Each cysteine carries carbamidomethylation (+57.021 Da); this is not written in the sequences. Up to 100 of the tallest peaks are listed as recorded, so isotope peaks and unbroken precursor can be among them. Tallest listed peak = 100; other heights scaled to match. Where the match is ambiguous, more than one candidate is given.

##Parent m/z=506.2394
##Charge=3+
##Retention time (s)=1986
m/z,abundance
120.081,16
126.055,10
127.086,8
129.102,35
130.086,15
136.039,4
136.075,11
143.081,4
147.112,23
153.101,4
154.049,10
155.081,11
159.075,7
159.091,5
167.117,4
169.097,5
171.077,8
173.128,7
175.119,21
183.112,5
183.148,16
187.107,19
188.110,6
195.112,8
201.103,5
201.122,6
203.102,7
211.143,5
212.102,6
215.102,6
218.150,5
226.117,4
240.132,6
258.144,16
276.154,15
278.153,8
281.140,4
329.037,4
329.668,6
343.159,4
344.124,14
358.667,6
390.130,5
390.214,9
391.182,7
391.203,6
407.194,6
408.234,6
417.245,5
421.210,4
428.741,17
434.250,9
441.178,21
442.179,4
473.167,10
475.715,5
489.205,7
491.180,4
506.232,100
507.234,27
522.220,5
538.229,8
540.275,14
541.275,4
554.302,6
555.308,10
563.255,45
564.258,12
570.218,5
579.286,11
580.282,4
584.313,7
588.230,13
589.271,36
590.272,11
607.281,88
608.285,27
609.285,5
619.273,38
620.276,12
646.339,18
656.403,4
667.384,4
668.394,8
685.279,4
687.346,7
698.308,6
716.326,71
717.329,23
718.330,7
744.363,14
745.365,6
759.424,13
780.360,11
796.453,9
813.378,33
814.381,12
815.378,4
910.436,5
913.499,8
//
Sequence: RSFDTPPPPMDEK
Confidence: 0.99
PTMs: none
Mass error: -4.2 ppm
Share of listed intensity explained: 47%
Backbone bonds with an ion: 9 of 12
Organism: Mus musculus
Identified fragments: 120.081: immonium F, 129.102: y1-H2O, 130.086: y1-NH3, 147.112: y1, 258.144: y2-H2O, 276.154: y2, 344.124: internal PMD, 358.667: y6(2+), 391.182: y3, 391.203: b3, 407.194: y7(2+), 441.178: internal PPMD, 442.179: internal PPMD isotope, 473.167: internal PMDE, 489.205: b4-NH3, 522.220: y4, 538.229: internal PPPMD, 570.218: internal PPMDE, 579.286: a5, 589.271: b5-H2O, 590.272: b5-H2O isotope, 607.281: b5, 608.285: b5 isotope, 609.285: b5 2nd isotope, 619.273: y5, 620.276: y5 isotope, 716.326: y6, 717.329: y6 isotope, 718.330: y6 2nd isotope, 813.378: y7, 814.381: y7 isotope, 815.378: y7 2nd isotope, 910.436: y8

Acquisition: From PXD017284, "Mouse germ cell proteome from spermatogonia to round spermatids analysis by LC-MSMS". Source organism: Mus musculus. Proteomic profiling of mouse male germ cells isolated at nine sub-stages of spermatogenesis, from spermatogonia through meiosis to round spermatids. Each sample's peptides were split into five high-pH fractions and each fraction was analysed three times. The protein sample was treated with trypsin for digestion. How were the spectra acquired? On Q Exactive HF, using HCD.